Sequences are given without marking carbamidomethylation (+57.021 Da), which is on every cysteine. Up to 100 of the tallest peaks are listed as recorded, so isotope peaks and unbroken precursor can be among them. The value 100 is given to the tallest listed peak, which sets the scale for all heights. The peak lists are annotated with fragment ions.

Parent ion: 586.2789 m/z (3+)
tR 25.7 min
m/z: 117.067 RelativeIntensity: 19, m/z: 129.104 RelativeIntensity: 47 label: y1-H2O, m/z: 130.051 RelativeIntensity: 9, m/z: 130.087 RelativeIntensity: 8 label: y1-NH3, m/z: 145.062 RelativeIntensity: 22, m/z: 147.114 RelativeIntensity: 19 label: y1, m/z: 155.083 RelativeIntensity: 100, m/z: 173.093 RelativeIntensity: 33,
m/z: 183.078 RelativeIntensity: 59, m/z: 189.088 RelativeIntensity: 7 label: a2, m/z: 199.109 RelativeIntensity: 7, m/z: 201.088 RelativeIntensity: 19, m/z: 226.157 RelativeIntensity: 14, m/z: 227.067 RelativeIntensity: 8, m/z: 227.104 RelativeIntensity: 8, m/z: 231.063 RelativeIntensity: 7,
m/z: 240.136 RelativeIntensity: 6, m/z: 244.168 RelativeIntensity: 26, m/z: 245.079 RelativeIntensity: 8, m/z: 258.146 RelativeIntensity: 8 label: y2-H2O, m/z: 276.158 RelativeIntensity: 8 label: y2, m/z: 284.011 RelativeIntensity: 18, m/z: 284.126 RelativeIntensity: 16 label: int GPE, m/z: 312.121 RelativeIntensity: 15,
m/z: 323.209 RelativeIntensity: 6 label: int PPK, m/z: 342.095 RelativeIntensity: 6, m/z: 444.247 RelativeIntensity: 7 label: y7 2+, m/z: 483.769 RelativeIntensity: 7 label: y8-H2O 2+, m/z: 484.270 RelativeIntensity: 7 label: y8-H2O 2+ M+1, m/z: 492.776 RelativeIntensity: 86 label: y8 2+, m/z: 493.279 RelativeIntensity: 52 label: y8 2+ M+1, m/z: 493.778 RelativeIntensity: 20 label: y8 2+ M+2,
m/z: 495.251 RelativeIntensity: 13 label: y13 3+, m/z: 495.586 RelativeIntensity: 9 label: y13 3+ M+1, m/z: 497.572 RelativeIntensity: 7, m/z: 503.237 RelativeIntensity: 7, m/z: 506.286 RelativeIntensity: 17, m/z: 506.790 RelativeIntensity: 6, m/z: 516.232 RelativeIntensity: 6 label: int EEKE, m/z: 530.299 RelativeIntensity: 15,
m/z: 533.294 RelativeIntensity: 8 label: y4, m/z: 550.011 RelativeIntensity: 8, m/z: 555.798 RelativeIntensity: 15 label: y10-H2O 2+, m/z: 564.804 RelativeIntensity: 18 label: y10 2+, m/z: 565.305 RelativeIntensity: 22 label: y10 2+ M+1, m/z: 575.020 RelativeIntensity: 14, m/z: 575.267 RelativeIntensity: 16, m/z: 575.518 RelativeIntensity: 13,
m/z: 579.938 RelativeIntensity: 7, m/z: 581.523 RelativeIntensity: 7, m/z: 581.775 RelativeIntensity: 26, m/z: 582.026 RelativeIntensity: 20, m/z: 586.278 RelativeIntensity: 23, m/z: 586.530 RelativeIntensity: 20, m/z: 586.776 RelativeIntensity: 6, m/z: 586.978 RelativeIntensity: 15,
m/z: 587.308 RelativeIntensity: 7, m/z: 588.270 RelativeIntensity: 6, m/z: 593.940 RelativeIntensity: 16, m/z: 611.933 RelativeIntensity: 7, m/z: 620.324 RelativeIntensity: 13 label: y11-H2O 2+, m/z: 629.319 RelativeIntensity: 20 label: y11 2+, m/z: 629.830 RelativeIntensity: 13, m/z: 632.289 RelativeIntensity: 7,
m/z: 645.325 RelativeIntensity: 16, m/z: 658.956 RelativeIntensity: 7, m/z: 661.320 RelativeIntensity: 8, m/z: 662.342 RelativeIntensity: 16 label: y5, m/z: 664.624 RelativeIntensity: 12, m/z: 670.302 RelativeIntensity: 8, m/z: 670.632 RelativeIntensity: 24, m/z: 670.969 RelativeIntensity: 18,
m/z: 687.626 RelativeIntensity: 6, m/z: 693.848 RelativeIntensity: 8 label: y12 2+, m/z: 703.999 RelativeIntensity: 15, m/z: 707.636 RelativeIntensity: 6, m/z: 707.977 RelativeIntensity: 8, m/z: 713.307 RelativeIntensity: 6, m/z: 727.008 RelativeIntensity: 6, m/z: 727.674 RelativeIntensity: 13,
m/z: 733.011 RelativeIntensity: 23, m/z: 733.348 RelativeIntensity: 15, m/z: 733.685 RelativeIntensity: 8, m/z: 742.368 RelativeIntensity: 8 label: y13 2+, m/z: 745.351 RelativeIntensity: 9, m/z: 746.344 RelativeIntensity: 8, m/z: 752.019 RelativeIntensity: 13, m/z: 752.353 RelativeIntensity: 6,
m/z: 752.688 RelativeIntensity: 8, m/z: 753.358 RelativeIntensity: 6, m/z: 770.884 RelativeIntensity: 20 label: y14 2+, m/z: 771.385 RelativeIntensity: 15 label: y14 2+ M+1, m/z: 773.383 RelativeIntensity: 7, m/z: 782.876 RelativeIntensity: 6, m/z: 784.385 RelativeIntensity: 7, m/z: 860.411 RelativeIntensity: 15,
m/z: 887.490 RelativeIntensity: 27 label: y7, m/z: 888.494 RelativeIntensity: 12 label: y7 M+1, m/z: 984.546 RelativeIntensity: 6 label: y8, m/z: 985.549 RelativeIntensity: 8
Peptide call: DTGPEEGSPPKEEKEK, 0.99
Elemental formula: C73H117N19O31 | Error: -0.8 ppm | Share of listed intensity explained: 36% | Source protein: Trans-Golgi network integral membrane protein 2 (TGOLN2, O43493) | Position in protein: 330-345 | Species: Homo sapiens | Neutral mass: 1755.815 Da

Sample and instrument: Species of origin: Homo sapiens. Tandem mass spectra were obtained by HCD.